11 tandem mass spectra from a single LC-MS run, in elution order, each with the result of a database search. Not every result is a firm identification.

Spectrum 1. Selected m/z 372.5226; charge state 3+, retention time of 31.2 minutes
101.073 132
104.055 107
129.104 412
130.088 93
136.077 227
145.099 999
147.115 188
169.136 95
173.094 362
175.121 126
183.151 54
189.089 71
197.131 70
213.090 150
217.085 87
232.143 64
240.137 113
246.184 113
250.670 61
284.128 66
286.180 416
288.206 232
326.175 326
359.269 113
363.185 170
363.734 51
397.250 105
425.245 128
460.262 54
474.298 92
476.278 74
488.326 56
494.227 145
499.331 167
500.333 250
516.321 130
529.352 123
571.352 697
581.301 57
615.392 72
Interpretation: YKETVMMGR at M+1, probability 60%
Fragment matches: Imm-Y (136.077) | y3 (363.185) | y4 (494.227) | y1 (175.121) | Imm-M (104.055) | y2 (232.143)

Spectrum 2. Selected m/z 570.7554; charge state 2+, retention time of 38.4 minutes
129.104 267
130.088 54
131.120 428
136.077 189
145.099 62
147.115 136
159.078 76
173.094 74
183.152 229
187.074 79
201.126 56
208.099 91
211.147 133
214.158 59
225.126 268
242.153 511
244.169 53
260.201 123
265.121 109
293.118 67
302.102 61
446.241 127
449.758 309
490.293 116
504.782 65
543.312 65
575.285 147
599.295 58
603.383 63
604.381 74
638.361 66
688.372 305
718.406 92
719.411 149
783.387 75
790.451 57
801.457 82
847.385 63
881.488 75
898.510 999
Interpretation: not identified

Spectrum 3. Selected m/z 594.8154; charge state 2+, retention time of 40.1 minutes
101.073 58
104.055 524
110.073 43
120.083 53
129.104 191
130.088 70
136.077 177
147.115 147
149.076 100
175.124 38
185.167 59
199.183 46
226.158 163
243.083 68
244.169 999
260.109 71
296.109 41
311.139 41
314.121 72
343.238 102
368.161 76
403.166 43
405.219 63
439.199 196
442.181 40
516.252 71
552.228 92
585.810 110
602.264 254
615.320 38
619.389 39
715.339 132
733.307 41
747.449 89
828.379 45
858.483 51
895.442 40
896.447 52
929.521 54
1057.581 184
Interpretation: MQAQ[Ammonia-loss]GAYLVPK, probability 45%; alternatively MQ[Ammonia-loss]AQGAYLVPK, probability 5%
The site of the modification is ambiguous.
Fragment matches under the best match: y2 (244.169) | Imm-M (104.055) | y1-H2O (129.104) | y10 (1057.581) | Imm-Y (136.077) | y2-H2O (226.158) | y1 (147.115) | prec-H2O++ (585.810) | y3 (343.238) | b6-H2O (552.228) | y7 (747.449) | internal QAQ[Ammonia-loss]G (368.161) | b3-NH3 (314.121) | b2 (260.109) | y1-NH3 (130.088) | b2-NH3 (243.083) | internal GAYL (405.219) | Imm-Q (101.073) | y9 (929.521) | y8 (858.483) | b8-H2O (828.379) | internal Q[Ammonia-loss]GAY (403.166) | internal QAQ[Ammonia-loss] (311.139) | b7 (733.307) | b4 (442.181) | y5 (619.389)

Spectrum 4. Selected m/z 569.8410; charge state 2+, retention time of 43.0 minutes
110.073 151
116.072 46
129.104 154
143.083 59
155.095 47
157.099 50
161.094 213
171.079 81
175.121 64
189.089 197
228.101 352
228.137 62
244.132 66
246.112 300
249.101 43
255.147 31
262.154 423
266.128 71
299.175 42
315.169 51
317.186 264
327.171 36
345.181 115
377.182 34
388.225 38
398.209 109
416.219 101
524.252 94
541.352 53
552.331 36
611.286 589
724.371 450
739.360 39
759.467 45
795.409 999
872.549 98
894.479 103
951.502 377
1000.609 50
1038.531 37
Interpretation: HQLMILVQR at M+1, probability 70%
Fragment matches: Imm-H (110.073) | y7 (872.549) | b2 (266.128) | y1 (175.121) | y8 (1000.609) | y6 (759.467) | b2-NH3 (249.101)

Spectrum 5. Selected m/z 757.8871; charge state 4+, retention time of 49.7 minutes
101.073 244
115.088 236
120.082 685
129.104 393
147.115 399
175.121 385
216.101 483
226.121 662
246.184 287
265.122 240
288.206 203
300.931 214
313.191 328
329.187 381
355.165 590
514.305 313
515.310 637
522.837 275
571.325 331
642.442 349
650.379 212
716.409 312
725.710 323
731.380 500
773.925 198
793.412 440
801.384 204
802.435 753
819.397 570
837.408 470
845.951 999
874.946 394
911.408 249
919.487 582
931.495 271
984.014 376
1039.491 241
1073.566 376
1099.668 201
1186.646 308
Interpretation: EYSKDTLPQEFSGN[Deamidated]NTGDYRVPAVIVK, probability 85%; alternatively EYSKDTLPQEFSGNN[Deamidated]TGDYRVPAVIVK, probability 5%
The site of the modification is ambiguous.
Fragment matches under the best match: y16++ (845.951) | y15++ (802.435) | Imm-F (120.082) | internal PQ (226.121) | internal PQE (355.165) | y17++ (919.487) | b7-H2O (819.397) | y20+++ (731.380) | internal NT (216.101) | b7 (837.408) | y1 (147.115) | y1-H2O (129.104) | y18++ (984.014) | y13++ (716.409) | y2 (246.184) | y9++ (522.837) | Imm-Q (101.073) | a2 (265.122) | y12-H2O++ (650.379) | y14++ (773.925)

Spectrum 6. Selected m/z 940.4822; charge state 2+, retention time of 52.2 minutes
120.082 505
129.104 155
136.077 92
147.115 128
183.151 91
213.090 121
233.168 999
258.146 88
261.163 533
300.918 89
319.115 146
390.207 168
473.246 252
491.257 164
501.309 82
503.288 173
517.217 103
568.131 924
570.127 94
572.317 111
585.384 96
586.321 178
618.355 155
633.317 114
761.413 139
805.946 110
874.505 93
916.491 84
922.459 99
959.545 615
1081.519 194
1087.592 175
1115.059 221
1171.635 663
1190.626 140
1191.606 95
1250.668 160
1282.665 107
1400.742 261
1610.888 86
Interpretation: VSNGSGSVNDMTLIDLQK at M+2, probability 55%
Fragment matches: y4 (503.288) | y10 (1190.626) | y1 (147.115) | y2-NH3 (258.146)

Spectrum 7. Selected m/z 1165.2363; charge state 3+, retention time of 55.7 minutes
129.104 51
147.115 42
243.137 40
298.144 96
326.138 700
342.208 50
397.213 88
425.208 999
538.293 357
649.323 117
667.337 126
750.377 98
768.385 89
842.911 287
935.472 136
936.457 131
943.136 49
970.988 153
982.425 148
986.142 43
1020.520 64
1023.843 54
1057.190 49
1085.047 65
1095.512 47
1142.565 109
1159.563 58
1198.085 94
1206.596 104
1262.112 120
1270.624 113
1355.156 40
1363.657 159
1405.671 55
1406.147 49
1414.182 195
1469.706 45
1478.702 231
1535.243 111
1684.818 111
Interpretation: DN[Ammonia-loss]LVIETWQQDEVAGKPGAINHISMDTTNADK, probability 70%
Fragment matches: b4 (425.208) | b3 (326.138) | b5 (538.293) | y16++ (842.911) | y27++ (1478.702) | y26++ (1414.182) | y25++ (1363.657) | y19++ (970.988) | y9 (982.425) | y18++ (935.472) | b8-H2O (936.457) | b6 (667.337) | y24-NH3++ (1262.112) | y6 (649.323) | y24++ (1270.624) | y28++ (1535.243) | y16 (1684.818) | y22++ (1142.565) | y23++ (1206.596) | b7-H2O (750.377) | a3 (298.144) | y23-NH3++ (1198.085) | b7 (768.385) | a4 (397.213) | y21++ (1085.047) | y20++ (1020.520) | prec-NH3+++ (1159.563) | y26-NH3++ (1405.671) | y1-H2O (129.104) | internal VIE (342.208) | y10 (1095.512) | y27-H2O++ (1469.706) | y1 (147.115) | internal IE (243.137) | y25-NH3++ (1355.156)

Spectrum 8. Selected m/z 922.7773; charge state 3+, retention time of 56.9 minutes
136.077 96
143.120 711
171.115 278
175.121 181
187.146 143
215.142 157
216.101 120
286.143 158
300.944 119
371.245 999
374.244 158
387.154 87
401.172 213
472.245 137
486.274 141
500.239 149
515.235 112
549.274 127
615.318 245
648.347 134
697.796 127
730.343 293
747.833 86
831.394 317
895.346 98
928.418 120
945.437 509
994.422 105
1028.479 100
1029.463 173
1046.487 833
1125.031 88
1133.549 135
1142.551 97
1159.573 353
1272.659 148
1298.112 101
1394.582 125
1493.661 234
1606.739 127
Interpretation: GIDDVANMYHYDVLLTNTDEDPVR at M+1, probability 99%
Fragment matches: y3 (371.245) | y9 (1046.487) | a2 (143.120) | y8 (945.437) | y10 (1159.573) | y7 (831.394) | y6 (730.343) | b2 (171.115) | y5 (615.318) | b13 (1493.661) | b4 (401.172) | y1 (175.121) | y9-NH3 (1029.463) | b3 (286.143) | internal LT (215.142) | b5 (500.239) | y11 (1272.659) | internal LT-CO (187.146) | y4 (486.274) | a5 (472.245) | y19++ (1133.549) | b12++ (697.796) | b14 (1606.739) | b12 (1394.582) | internal TN (216.101) | y8-NH3 (928.418) | y9-NH3++ (515.235) | y22++ (1298.112) | y9-H2O (1028.479) | y10-NH3 (1142.551) | Imm-Y (136.077) | y19-NH3++ (1125.031)

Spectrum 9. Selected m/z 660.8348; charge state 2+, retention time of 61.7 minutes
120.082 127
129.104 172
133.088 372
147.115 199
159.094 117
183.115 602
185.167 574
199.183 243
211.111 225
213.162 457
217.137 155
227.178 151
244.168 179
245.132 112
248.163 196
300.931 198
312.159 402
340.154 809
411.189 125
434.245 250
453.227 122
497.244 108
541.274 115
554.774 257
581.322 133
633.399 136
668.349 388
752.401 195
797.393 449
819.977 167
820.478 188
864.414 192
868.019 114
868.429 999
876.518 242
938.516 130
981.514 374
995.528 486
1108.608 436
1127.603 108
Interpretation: N[Ammonia-loss]LEIAESFWTK, probability 75%
Fragment matches: y7 (868.429) | b3 (340.154) | a2 (183.115) | y6 (797.393) | a3 (312.159) | y5 (668.349) | y8 (981.514) | y3 (434.245) | b2 (211.111) | y1 (147.115) | y2 (248.163) | y1-H2O (129.104) | Imm-F (120.082) | Imm-W (159.094)

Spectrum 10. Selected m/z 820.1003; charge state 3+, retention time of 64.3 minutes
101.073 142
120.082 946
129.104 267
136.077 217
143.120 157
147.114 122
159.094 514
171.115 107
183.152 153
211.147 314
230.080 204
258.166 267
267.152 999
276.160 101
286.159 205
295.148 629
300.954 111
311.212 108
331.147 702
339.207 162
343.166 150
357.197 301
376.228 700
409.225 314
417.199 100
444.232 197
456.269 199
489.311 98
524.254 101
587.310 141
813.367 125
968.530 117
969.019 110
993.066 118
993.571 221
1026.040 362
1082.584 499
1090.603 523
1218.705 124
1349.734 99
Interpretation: FFIDSDSIALMKPTAALLN[Deamidated]FSR, probability 90%
Fragment matches: a2 (267.152) | Imm-F (120.082) | b2 (295.148) | y10 (1090.603) | y20++ (1082.584) | y19++ (1026.040) | y3 (409.225) | y11 (1218.705) | y18++ (968.530) | y4 (524.254) | y12 (1349.734)

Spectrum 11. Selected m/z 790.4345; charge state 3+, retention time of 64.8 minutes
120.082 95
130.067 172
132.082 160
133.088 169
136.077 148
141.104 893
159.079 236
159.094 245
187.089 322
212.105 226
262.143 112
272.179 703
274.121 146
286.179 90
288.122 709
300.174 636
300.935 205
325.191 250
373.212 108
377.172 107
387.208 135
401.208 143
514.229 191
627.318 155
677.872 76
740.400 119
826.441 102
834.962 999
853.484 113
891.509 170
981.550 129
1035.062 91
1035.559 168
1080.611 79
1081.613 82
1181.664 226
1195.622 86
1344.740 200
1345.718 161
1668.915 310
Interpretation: LWSAEIPNLYTVQIILHDDK at M+1, probability 99%
Fragment matches: y14++ (834.962) | internal SAE (288.122) | a2 (272.179) | b2 (300.174) | y14 (1668.915) | internal IPN (325.191) | Imm-W (159.094) | internal SA (159.079) | y10 (1181.664) | internal PN (212.105) | y11 (1344.740) | y4 (514.229) | y15++ (891.509) | y18++ iso1 (1035.559) | y5 (627.318) | Imm-Y (136.077) | internal WS (274.121) | internal SAEI (401.208) | b3 (387.208) | y8 (981.550) | y6 (740.400) | y7 (853.484) | y2 (262.143) | y3 (377.172) | y14-NH3++ (826.441) | y18++ (1035.062) | y9 iso1 (1081.613) | y9 (1080.611)

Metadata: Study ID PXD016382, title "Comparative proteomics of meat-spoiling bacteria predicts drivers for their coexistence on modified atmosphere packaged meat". Conditions of this sample: material: bacterial cells; medium: meat simulation medium; time: exponential growth phase. Digestion enzyme: trypsin. These are HCD spectra acquired on Q Exactive HF-X.